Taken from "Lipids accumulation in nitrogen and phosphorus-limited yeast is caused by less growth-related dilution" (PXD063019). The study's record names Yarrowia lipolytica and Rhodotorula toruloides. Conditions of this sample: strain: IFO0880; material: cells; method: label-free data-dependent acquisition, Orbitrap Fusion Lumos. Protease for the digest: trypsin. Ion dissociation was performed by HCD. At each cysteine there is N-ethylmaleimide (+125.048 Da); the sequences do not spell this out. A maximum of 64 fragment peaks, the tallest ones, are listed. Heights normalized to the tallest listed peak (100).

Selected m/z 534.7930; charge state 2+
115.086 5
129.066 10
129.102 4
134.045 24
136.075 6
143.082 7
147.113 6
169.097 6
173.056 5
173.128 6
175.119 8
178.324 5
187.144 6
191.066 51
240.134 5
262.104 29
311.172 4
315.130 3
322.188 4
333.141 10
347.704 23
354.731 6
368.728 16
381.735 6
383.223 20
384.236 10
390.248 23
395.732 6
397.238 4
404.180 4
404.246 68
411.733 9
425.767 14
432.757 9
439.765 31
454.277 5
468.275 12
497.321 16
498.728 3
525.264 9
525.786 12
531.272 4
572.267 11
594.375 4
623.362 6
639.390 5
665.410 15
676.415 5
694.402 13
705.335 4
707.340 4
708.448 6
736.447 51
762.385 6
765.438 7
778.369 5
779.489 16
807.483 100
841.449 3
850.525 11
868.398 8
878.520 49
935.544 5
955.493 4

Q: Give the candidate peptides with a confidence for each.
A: LNRLPAAAAGD
Conf.: confident

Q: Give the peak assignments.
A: 115.086 -> internal-AA-CO, 129.066 -> internal-AG, 134.045 -> y1, 143.082 -> internal-AA, 169.097 -> internal-PA, 173.056 -> y2-H2O, 191.066 -> y2, 240.134 -> internal-PAA, 262.104 -> y3, 311.172 -> internal-PAAA, 315.130 -> y4-H2O, 333.141 -> y4, 368.728 -> b7++, 384.236 -> b3, 395.732 -> b8-NH3++, 404.180 -> y5, 404.246 -> b8++, 439.765 -> b9++, 468.275 -> b10++, 497.321 -> b4, 525.786 -> parent-H2O++, 572.267 -> y7, 594.375 -> b5, 665.410 -> b6, 708.448 -> a7, 736.447 -> b7, 779.489 -> a8, 807.483 -> b8, 841.449 -> y9, 850.525 -> a9, 878.520 -> b9, 935.544 -> b10, 955.493 -> y10

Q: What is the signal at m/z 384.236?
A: Assignment for m/z 384.236: b3, i.e. the first 3 residues (LNR), charge 1+.

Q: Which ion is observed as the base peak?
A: What appears at m/z 807.483 is b8, namely the first 8 residues (LNRLPAAA), charge 1+.

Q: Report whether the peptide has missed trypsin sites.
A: The peptide has 1, after R3.

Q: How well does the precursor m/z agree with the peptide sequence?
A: Since the calculated m/z is 534.7935, the error works out to -0.9 ppm.